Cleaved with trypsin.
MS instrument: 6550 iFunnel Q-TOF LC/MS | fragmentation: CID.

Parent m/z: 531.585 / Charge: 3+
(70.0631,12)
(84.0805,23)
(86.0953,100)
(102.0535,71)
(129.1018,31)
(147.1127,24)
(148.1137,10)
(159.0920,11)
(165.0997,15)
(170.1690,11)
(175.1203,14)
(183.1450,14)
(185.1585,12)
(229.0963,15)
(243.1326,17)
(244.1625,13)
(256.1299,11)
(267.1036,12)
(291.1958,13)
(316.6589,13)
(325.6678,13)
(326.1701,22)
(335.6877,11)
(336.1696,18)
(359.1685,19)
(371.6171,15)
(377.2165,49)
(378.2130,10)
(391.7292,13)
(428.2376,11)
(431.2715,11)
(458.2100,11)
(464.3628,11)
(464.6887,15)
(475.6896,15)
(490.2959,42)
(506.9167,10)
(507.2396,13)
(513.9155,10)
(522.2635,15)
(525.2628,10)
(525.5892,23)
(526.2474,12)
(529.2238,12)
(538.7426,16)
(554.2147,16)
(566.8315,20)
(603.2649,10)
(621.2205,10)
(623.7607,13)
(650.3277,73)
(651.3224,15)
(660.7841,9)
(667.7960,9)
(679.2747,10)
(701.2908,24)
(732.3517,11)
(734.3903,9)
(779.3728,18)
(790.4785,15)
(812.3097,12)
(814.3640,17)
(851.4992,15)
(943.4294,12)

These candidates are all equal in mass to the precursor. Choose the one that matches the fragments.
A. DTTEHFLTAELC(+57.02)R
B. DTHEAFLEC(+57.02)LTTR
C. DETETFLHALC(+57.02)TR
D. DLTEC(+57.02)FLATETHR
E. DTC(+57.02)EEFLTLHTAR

DTHEAFLEC(+57.02)LTTR, candidate B.

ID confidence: 0.99
Matched peaks:
immonium L/I	86.0953
immonium E	102.0535
y1	175.1203
y5-H2O²⁺	316.6589
y5²⁺	325.6678
y3	377.2165
y4	490.2959
prec-H2O³⁺	525.5892
b5	554.2147
y5	650.3277
b6	701.2908
y6	779.3728
b7	814.3640
b8	943.4294